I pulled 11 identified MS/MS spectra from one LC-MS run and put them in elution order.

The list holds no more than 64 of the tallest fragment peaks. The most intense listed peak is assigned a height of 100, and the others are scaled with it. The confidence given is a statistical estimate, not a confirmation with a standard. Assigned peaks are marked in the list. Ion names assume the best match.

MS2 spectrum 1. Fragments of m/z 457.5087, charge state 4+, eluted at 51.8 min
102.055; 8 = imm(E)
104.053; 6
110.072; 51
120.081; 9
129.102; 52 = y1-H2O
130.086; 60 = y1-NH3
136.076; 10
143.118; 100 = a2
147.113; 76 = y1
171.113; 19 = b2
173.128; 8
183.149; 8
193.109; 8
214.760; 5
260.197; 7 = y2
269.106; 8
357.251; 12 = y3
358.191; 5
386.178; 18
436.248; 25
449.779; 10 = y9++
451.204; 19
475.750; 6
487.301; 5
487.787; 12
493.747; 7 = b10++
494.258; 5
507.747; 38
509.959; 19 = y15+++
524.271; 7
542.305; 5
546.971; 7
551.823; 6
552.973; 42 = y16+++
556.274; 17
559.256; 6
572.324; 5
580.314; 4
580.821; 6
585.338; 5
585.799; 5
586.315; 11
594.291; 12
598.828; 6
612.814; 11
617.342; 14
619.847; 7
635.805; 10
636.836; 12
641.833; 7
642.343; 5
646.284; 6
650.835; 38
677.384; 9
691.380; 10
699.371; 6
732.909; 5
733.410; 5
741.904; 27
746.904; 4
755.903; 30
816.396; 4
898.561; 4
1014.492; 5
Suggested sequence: GLESRADSIGSGRAIPIK
Confidence: 90%
Runners-up: none
Modifications: none; Neutral mass: 1826.006 Da

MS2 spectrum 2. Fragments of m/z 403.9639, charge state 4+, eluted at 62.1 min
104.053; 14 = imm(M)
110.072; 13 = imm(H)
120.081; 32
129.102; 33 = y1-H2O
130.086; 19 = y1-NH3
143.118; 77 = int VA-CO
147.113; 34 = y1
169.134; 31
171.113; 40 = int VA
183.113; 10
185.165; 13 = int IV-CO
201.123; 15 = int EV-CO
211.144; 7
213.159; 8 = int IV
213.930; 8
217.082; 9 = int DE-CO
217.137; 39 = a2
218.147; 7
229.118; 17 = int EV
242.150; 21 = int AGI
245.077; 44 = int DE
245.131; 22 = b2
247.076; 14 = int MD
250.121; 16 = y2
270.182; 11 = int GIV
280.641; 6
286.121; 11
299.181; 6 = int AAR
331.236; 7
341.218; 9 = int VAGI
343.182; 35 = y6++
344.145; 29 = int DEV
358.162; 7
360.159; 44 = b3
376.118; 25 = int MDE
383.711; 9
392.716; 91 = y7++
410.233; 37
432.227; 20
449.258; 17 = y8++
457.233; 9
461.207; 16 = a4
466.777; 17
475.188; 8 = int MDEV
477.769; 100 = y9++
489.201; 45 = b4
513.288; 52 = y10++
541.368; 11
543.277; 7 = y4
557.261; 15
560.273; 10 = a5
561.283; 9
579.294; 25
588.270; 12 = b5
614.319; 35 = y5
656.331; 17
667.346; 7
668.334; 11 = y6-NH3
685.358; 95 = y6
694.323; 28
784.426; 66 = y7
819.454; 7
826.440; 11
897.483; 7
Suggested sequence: LMDEVAGIVAARHCK
Confidence: 99%
Runners-up: none
Modifications: none; Neutral mass: 1611.826 Da

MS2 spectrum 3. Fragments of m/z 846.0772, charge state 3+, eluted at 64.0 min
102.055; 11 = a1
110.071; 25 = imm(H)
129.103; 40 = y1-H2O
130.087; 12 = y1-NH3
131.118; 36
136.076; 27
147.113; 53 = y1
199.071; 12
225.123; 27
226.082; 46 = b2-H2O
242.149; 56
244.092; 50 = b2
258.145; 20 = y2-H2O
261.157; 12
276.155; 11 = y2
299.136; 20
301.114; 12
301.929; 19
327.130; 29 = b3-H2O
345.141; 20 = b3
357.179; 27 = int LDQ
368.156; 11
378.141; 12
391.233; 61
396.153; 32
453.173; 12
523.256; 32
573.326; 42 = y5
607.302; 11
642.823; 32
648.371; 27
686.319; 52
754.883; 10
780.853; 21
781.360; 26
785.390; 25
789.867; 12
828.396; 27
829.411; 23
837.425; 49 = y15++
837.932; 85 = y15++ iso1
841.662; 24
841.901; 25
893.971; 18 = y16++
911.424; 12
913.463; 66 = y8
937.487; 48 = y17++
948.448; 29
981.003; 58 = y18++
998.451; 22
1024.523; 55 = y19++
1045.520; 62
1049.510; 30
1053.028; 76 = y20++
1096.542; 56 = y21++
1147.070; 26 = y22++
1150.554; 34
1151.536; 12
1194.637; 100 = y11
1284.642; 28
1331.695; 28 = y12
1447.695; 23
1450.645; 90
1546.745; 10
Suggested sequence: ENTSGSSSLDQVHPALPNEPTVEK
Confidence: 99%
Runners-up: none
Modifications: none; Neutral mass: 2535.210 Da

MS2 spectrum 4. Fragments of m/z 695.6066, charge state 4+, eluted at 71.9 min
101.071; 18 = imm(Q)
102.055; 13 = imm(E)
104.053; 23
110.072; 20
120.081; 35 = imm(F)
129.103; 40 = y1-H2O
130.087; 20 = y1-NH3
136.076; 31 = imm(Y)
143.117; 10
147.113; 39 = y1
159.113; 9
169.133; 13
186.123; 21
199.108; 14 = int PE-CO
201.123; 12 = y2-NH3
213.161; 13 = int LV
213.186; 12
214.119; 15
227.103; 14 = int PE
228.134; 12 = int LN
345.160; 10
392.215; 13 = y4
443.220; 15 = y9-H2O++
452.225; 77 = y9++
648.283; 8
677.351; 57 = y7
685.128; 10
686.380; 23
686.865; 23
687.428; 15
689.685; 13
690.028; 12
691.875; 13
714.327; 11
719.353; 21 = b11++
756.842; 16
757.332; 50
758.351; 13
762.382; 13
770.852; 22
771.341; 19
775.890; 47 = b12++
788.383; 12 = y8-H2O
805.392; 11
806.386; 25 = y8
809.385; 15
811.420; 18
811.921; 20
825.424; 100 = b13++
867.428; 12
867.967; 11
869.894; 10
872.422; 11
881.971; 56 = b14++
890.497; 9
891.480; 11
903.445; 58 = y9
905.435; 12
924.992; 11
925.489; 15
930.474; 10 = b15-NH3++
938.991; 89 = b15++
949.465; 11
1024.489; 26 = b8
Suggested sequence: RLQNFSYDQRELVLNPEGEVSSAK
Confidence: 90%
Runners-up: none
Modifications: none; Neutral mass: 2778.397 Da

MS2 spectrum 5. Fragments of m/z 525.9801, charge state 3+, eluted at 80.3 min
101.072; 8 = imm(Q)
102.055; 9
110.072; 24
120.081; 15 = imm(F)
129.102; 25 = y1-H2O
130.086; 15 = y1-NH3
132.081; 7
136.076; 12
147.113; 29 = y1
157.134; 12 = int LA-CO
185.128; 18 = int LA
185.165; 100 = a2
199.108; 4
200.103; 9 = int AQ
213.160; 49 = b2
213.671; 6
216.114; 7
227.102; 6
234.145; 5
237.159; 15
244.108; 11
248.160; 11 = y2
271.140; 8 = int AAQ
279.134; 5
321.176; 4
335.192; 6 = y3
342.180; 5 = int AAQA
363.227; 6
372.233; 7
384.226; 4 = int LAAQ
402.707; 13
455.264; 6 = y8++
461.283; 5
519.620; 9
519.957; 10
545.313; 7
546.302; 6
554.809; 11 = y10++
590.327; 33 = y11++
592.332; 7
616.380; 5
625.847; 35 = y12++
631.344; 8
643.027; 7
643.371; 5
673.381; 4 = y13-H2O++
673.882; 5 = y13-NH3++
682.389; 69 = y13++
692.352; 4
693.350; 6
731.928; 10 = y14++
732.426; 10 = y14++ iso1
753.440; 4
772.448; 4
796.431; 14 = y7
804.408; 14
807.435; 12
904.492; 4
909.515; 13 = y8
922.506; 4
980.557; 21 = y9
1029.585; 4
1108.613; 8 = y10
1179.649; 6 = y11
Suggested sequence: IVLAAQAISRFASTK
Confidence: 99%
Runners-up: none
Modifications: none; Neutral mass: 1574.918 Da

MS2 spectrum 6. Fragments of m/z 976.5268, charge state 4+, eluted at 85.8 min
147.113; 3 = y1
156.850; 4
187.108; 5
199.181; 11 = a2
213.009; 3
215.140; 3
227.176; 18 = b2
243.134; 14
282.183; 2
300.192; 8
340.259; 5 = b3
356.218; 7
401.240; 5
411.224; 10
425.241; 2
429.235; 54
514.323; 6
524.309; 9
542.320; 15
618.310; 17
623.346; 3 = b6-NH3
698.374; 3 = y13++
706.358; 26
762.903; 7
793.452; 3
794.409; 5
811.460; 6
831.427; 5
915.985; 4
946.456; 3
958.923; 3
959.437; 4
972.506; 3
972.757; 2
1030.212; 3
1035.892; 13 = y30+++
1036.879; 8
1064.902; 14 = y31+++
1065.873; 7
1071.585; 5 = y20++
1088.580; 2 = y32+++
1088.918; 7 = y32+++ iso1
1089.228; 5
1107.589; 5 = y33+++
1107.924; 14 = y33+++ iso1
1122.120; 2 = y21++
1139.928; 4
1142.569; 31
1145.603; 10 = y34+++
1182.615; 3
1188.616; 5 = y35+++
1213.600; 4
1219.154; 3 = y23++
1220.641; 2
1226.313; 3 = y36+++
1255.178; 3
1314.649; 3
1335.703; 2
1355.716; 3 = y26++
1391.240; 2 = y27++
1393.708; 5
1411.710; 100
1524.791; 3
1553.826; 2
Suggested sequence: LLLENGASPNLATTAGHTPLHTAAREGHVDTALALLEK
Confidence: 90%
Runners-up: none
Modifications: none; Neutral mass: 3902.078 Da

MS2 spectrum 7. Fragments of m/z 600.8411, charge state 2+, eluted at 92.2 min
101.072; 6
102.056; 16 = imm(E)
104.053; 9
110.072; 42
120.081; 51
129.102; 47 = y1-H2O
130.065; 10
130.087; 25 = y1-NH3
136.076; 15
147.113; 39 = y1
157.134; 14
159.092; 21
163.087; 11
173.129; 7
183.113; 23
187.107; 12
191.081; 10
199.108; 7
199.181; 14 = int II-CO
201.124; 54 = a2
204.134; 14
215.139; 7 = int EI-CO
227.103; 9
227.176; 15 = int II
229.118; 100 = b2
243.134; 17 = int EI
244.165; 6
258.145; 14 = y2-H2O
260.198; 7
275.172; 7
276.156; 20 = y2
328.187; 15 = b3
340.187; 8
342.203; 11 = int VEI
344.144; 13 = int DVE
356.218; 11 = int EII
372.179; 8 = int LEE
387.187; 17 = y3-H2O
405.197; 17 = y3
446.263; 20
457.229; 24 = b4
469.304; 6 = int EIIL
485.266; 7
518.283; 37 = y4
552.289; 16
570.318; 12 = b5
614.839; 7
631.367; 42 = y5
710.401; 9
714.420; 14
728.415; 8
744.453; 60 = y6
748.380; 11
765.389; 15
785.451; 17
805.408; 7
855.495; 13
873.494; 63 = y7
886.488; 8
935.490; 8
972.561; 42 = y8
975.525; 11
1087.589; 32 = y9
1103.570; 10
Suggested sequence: LDVEIILEEK
Confidence: 99%
Runners-up: none
Modifications: none; Neutral mass: 1199.668 Da

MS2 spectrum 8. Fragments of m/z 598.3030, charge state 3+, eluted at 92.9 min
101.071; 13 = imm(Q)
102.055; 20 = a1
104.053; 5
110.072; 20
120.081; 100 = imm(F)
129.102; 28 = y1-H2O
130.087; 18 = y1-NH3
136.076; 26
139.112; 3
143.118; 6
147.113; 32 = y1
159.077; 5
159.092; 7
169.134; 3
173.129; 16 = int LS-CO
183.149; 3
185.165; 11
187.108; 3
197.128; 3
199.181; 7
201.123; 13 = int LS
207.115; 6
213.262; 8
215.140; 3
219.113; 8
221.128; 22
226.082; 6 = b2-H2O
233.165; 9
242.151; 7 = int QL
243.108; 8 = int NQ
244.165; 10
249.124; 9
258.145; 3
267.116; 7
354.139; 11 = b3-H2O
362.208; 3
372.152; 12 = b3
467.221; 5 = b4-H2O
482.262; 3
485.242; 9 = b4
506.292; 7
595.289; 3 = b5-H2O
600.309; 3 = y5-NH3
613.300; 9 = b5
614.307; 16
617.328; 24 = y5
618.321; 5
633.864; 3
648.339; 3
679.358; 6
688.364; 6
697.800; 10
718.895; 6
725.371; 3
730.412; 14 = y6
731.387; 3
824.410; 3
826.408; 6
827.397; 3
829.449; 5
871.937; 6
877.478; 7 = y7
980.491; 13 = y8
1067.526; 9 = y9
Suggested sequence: ENQLQLSCFINQEVK
Confidence: 99%
Runners-up: none
Modifications: none; Neutral mass: 1791.887 Da

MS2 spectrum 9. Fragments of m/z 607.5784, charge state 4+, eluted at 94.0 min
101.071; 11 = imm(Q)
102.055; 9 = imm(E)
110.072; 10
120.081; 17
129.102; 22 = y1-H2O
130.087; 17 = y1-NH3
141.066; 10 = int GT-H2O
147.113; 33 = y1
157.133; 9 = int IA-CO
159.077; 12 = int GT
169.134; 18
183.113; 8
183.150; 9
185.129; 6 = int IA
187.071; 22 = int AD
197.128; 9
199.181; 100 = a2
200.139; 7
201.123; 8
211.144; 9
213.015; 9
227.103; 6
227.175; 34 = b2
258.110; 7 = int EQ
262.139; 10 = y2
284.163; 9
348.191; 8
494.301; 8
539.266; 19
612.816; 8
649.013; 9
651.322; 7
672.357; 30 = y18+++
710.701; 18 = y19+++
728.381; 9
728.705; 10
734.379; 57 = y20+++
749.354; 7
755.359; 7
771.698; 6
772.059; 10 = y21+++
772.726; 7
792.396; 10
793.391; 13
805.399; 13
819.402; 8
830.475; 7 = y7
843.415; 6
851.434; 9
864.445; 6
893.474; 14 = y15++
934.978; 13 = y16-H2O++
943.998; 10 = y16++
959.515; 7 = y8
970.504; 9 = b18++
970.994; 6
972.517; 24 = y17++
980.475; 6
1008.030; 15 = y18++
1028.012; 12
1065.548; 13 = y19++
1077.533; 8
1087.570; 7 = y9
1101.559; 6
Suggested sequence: IIADAGTSVRNLEQEADRLIDK
Confidence: 99%
Runners-up: none
Modifications: none; Neutral mass: 2426.284 Da

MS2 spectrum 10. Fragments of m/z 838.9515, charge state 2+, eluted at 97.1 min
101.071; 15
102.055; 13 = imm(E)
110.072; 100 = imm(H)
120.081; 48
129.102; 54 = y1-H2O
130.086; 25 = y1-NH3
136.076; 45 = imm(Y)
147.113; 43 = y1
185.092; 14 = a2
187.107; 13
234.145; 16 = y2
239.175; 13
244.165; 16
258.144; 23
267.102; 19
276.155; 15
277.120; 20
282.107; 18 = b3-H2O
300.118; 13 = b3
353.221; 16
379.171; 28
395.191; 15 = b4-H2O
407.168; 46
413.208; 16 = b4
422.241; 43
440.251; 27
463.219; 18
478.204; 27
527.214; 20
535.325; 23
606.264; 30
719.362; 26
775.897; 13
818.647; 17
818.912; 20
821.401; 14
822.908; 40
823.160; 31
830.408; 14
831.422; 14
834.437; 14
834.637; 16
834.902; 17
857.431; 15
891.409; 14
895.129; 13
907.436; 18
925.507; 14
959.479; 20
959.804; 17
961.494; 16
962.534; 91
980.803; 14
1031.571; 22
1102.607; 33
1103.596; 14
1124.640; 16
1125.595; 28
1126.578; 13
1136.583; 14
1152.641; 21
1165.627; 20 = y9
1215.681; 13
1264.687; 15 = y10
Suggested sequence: DPSLVYEHLLYLSK
Confidence: 90%
Runners-up: none
Modifications: none; Neutral mass: 1675.888 Da

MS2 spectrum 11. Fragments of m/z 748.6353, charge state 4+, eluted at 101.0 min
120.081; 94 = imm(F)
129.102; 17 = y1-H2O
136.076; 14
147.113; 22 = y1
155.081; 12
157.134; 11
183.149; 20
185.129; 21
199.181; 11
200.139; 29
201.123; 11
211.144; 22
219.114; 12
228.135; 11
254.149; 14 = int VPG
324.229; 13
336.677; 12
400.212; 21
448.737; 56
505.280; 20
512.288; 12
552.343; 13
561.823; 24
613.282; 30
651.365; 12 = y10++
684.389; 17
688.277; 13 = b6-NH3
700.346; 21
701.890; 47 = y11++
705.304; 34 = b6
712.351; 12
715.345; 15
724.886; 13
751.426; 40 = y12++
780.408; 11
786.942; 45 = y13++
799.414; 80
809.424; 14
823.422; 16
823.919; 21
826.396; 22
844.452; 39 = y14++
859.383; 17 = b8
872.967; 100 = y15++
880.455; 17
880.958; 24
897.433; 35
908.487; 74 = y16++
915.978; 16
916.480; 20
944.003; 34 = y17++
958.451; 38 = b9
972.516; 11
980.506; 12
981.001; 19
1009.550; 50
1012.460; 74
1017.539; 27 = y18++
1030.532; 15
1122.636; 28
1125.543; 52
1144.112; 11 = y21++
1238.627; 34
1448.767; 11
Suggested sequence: MMQTNVPGVFAAGDAVTFPLAWRNNRK
Confidence: 90%
Runners-up: none
Modifications: none; Neutral mass: 2990.512 Da

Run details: The biological source of the sample is Mus musculus. Sample details: strain: C57BL/10J; extract: SDS lysate, MED FASP LysC and trypsin digest. Digestion of the proteins employed trypsin. Fragmentation was carried out by HCD, with Q Exactive HF as the instrument.